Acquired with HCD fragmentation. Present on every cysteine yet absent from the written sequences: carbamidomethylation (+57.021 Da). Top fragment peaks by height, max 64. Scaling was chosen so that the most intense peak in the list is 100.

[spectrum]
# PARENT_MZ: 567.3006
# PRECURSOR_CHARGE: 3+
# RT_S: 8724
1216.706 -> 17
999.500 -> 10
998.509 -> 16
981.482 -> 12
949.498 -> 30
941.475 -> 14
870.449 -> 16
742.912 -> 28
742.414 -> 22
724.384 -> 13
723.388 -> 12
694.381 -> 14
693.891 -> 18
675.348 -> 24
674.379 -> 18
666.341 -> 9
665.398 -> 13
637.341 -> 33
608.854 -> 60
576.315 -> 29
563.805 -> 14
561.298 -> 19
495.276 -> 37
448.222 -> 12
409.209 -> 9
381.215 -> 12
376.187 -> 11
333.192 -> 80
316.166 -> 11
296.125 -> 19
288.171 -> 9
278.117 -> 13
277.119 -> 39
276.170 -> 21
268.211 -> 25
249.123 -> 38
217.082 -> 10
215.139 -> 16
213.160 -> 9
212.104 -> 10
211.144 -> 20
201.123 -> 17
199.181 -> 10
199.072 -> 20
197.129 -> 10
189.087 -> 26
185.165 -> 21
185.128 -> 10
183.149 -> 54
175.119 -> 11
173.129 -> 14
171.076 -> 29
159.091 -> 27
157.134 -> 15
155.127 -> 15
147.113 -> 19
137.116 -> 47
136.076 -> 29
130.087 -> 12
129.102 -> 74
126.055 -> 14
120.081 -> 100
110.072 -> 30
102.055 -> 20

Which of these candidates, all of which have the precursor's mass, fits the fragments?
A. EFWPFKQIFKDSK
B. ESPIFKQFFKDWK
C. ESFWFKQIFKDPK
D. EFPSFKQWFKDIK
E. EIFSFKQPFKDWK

B
The b and y ion matches total 2 for A, 12 for B, 3 for C, 2 for D and 5 for E.

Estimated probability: 99%
Ions assigned: {"102.055": "a1", "120.081": "Imm-F", "129.102": "y1-H2O", "130.087": "y1-NH3", "147.113": "y1", "159.091": "Imm-W", "189.087": "a2", "199.072": "b2-H2O", "217.082": "b2", "296.125": "b3-H2O", "316.166": "y2-NH3", "333.192": "y2", "409.209": "b4-H2O", "448.222": "y3", "495.276": "y11+++", "561.298": "parent-H2O+++", "563.805": "y8++", "576.315": "y4", "637.341": "y9++", "675.348": "b11-H2O++", "693.891": "y10++", "723.388": "y5", "742.414": "y11++", "742.912": "y11++ M+1", "870.449": "y6", "981.482": "y7-NH3", "998.509": "y7"}